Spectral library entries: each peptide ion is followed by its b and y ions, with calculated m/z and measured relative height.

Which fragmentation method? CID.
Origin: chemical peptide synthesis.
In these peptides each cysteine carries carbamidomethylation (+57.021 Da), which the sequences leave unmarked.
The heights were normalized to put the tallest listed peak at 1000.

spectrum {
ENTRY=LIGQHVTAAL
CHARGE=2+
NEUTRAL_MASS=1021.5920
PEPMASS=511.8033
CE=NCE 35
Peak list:
(203.139, 160) [y2]
(227.175, 160) [b2]
(274.176, 50) [y3]
(375.224, 100) [y4]
(398.719, 50) [y8++]
(410.737, 70) [b8++]
(412.255, 20) [b4]
(446.256, 1000) [b9++]
(455.261, 60) [y9++]
(474.292, 30) [y5]
(549.314, 30) [b5]
(611.351, 40) [y6]
(648.383, 150) [b6]
(749.430, 200) [b7]
(796.431, 700) [y8]
(820.468, 340) [b8]
(891.505, 560) [b9]
(909.515, 30) [y9]
}

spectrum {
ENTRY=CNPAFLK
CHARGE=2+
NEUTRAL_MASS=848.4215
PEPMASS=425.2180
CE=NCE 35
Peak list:
(147.113, 30) [y1]
(260.197, 70) [y2]
(275.081, 350) [b2]
(288.181, 50) [y5++]
(407.265, 70) [y3]
(443.171, 10) [b4]
(478.302, 30) [y4]
(575.355, 1000) [y5]
(590.239, 20) [b5]
(689.398, 30) [y6]
(703.323, 40) [b6]
}

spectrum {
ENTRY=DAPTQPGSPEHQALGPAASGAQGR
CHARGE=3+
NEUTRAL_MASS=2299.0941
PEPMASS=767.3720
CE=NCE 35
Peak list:
(385.172, 10) [b4]
(407.712, 70) [y9++]
(431.236, 20) [y4]
(436.223, 60) [y10++]
(488.258, 60) [y5]
(492.765, 20) [y11++]
(513.230, 80) [b5]
(575.290, 100) [y6]
(646.327, 70) [y7]
(658.797, 40) [b13++]
(660.842, 20) [y14++]
(715.339, 160) [b14++]
(717.364, 20) [y8]
(743.850, 180) [b15++]
(754.337, 40) [b8]
(773.890, 10) [y16++]
(814.417, 160) [y9]
(817.406, 30) [y17++]
(827.895, 40) [b17++]
(845.916, 10) [y18++]
(863.413, 110) [b18++]
(871.438, 190) [y10]
(894.443, 1000) [y19++]
(906.929, 70) [b19++]
(935.440, 20) [b20++]
(958.472, 30) [y20++]
(970.958, 10) [b21++]
(984.522, 40) [y11]
(1008.996, 30) [y21++]
(1034.988, 20) [b22++]
(1055.559, 10) [y12]
(1057.522, 40) [y22++]
(1316.587, 10) [b13]
(1429.671, 30) [b14]
(1486.692, 40) [b15]
}

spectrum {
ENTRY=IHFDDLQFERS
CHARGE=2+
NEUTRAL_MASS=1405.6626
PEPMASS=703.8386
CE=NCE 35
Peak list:
(251.150, 260) [b2]
(262.151, 30) [y2]
(371.182, 10) [b6++]
(391.194, 40) [y3]
(398.219, 150) [b3]
(513.246, 50) [b4]
(538.262, 120) [y4]
(573.267, 20) [b9++]
(578.767, 30) [y9++]
(628.273, 110) [b5]
(647.297, 820) [y10++]
(651.317, 270) [b10++]
(666.321, 110) [y5]
(741.357, 70) [b6]
(779.405, 160) [y6]
(869.415, 100) [b7]
(894.432, 120) [y7]
(1009.458, 260) [y8]
(1016.484, 30) [b8]
(1145.526, 50) [b9]
(1156.527, 1000) [y9]
}

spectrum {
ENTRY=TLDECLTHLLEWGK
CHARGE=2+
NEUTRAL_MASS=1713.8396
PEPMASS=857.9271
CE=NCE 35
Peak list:
(330.166, 40) [b3]
(390.214, 520) [y3]
(459.209, 40) [b4]
(492.269, 20) [y8++]
(519.256, 320) [y4]
(542.261, 20) [b9++]
(598.803, 10) [b10++]
(619.239, 40) [b5]
(628.826, 100) [y10++]
(632.340, 350) [y5]
(663.324, 20) [b11++]
(693.348, 650) [y11++]
(732.323, 50) [b6]
(745.424, 380) [y6]
(750.861, 1000) [y12++]
(756.364, 50) [b12++]
(784.874, 100) [b13++]
(807.403, 150) [y13++]
(833.371, 80) [b7]
(882.483, 480) [y7]
(970.430, 200) [b8]
(983.531, 640) [y8]
(1083.514, 400) [b9]
(1096.615, 320) [y9]
(1196.598, 540) [b10]
(1256.646, 270) [y10]
(1325.641, 900) [b11]
(1385.688, 70) [y11]
(1500.715, 150) [y12]
(1511.720, 320) [b12]
(1568.741, 100) [b13]
}

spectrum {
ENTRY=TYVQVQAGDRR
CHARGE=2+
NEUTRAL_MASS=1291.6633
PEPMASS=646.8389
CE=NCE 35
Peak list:
(265.118, 232) [b2]
(331.220, 1000) [y2]
(351.686, 24) [y6++]
(364.187, 171) [b3]
(446.247, 49) [y3]
(465.249, 61) [y8++]
(492.245, 146) [b4]
(503.268, 85) [y4]
(514.783, 195) [y9++]
(559.783, 37) [b10++]
(574.306, 146) [y5]
(591.314, 256) [b5]
(596.315, 195) [y10++]
(702.364, 37) [y6]
(719.372, 134) [b6]
(790.409, 85) [b7]
(801.433, 61) [y7]
(847.431, 12) [b8]
(929.491, 110) [y8]
(962.458, 524) [b9]
(1028.560, 73) [y9]
(1118.559, 61) [b10]
}

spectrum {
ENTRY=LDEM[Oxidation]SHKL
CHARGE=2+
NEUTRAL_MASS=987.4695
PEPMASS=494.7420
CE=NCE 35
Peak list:
(229.118, 115) [b2]
(260.197, 115) [y2]
(358.161, 38) [b3]
(380.687, 269) [y6++]
(397.256, 96) [y3]
(429.195, 519) [b7++]
(438.200, 1000) [y7++]
(484.288, 58) [y4]
(631.323, 77) [y5]
(729.287, 135) [b6]
(760.366, 96) [y6]
(857.382, 58) [b7]
(875.393, 77) [y7]
}

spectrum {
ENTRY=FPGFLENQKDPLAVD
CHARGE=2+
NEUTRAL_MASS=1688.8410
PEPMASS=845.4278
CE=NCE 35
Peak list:
(302.150, 10) [b3]
(449.218, 10) [b4]
(514.287, 50) [y5]
(562.302, 20) [b5]
(588.788, 30) [b10++]
(629.314, 20) [y6]
(637.314, 10) [b11++]
(691.345, 40) [b6]
(693.856, 120) [b12++]
(694.856, 20) [y12++]
(723.367, 10) [y13++]
(729.375, 560) [b13++]
(757.409, 30) [y7]
(771.894, 50) [y14++]
(778.909, 1000) [b14++]
(805.388, 50) [b7]
(933.446, 30) [b8]
(999.511, 40) [y9]
(1061.542, 60) [b9]
(1128.553, 40) [y10]
(1176.568, 170) [b10]
(1241.637, 30) [y11]
(1386.705, 40) [b12]
(1445.727, 20) [y13]
(1457.742, 20) [b13]
}

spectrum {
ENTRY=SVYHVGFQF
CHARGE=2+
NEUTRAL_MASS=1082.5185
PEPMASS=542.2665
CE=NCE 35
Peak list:
(166.086, 150) [y1]
(187.108, 130) [b2]
(293.653, 20) [b5++]
(294.145, 110) [y2]
(350.171, 20) [b3]
(395.698, 30) [b7++]
(441.213, 90) [y3]
(449.216, 130) [y7++]
(459.727, 1000) [b8++]
(487.230, 100) [b4]
(498.235, 840) [y4]
(586.298, 210) [b5]
(597.303, 70) [y5]
(643.320, 110) [b6]
(734.362, 70) [y6]
(790.388, 370) [b7]
(897.425, 670) [y7]
(918.447, 930) [b8]
}

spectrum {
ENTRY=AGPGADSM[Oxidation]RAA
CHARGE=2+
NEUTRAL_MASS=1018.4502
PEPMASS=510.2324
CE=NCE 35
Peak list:
(283.140, 20) [b4]
(317.193, 10) [y3]
(354.177, 70) [b5]
(430.190, 30) [b9++]
(446.203, 1000) [y9++]
(464.229, 10) [y4]
(465.709, 150) [b10++]
(469.204, 40) [b6]
(474.714, 110) [y10++]
(551.261, 80) [y5]
(666.288, 150) [y6]
(737.325, 40) [y7]
(794.346, 30) [y8]
}

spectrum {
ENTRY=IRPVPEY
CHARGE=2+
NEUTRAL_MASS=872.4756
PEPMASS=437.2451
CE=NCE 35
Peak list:
(182.081, 500) [y1]
(270.192, 80) [b2]
(282.187, 30) [b5++]
(311.124, 20) [y2]
(346.708, 330) [b6++]
(367.245, 20) [b3]
(380.703, 10) [y6++]
(408.177, 320) [y3]
(466.314, 370) [b4]
(563.366, 30) [b5]
(604.298, 120) [y5]
(692.409, 1000) [b6]
}

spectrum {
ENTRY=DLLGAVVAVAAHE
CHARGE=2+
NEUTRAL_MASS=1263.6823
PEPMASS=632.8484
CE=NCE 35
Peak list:
(229.118, 160) [b2]
(285.119, 280) [y2]
(342.202, 160) [b3]
(356.156, 370) [y3]
(399.224, 80) [b4]
(427.194, 970) [y4]
(462.251, 10) [y10++]
(470.261, 320) [b5]
(518.793, 390) [y11++]
(526.262, 670) [y5]
(559.322, 860) [b12++]
(569.329, 660) [b6]
(575.335, 40) [y12++]
(597.299, 730) [y6]
(668.398, 470) [b7]
(696.367, 990) [y7]
(739.435, 670) [b8]
(795.436, 640) [y8]
(838.503, 1000) [b9]
(866.473, 160) [y9]
(909.540, 480) [b10]
(923.495, 680) [y10]
(980.578, 270) [b11]
(1036.579, 190) [y11]
(1117.636, 300) [b12]
}

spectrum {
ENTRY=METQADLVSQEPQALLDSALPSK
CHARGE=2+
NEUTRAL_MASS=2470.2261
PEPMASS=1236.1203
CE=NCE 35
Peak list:
(444.282, 50) [y4]
(490.197, 20) [b4]
(515.319, 20) [y5]
(561.234, 20) [b5]
(602.351, 80) [y6]
(676.261, 40) [b6]
(717.378, 90) [y7]
(789.345, 90) [b7]
(830.462, 130) [y8]
(841.952, 10) [y16++]
(888.413, 250) [b8]
(898.494, 10) [y17++]
(943.546, 100) [y9]
(975.445, 50) [b9]
(991.526, 10) [y19++]
(1014.583, 80) [y10]
(1055.555, 30) [y20++]
(1103.504, 100) [b10]
(1106.079, 90) [y21++]
(1142.642, 30) [y11]
(1170.600, 10) [y22++]
(1239.694, 40) [y12]
(1368.737, 460) [y13]
(1457.658, 20) [b13]
(1496.796, 120) [y14]
(1528.695, 30) [b14]
(1583.828, 1000) [y15]
(1641.779, 60) [b15]
(1682.896, 170) [y16]
(1754.863, 40) [b16]
(1795.980, 50) [y17]
(1869.890, 30) [b17]
(1911.007, 50) [y18]
(1956.922, 10) [b18]
(1982.044, 20) [y19]
}